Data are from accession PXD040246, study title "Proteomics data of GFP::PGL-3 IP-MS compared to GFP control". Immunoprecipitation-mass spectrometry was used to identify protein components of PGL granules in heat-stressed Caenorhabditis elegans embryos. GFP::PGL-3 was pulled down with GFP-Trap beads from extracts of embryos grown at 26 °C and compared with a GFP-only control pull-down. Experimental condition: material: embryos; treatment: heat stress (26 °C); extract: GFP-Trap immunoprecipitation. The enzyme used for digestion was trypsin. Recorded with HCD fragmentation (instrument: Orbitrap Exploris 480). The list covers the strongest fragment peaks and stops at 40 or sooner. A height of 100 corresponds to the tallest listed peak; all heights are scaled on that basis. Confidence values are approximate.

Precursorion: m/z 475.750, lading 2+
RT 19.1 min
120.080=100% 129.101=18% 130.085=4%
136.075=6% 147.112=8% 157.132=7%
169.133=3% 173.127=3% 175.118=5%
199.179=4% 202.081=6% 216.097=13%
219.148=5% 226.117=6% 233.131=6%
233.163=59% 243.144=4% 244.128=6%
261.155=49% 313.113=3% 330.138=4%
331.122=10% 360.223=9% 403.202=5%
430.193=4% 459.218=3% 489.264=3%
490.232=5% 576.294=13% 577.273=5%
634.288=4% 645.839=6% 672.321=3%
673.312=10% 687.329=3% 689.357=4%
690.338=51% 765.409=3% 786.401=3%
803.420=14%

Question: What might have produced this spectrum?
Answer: FLNSEVNK
Confidence in the match: confident

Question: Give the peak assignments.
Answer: 120.080: F immonium, 129.101: y1-H2O, 130.085: y1-NH3, 147.112: y1, 202.081: internal NS, 233.163: a2, 243.144: b2-H2O, 244.128: y2-NH3, 261.155: b2, 313.113: internal NSE-H2O, 331.122: internal NSE, 360.223: y3, 430.193: internal NSEV, 489.264: y4, 576.294: y5, 672.321: y6-H2O, 673.312: b6-NH3, 690.338: b6, 786.401: y7-NH3, 803.420: y7

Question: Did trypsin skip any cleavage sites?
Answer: Zero missed sites.

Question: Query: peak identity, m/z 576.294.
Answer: The peak at m/z 576.294 comes from y5, that is, the last 5 residues (SEVNK), charge 1+.

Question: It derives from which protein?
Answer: Uracil-DNA glycosylase (ung-1, Q9U221), residues 85 to 92.

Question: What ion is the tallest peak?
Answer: What appears at m/z 120.080 is F immonium, namely the immonium ion of phenylalanine.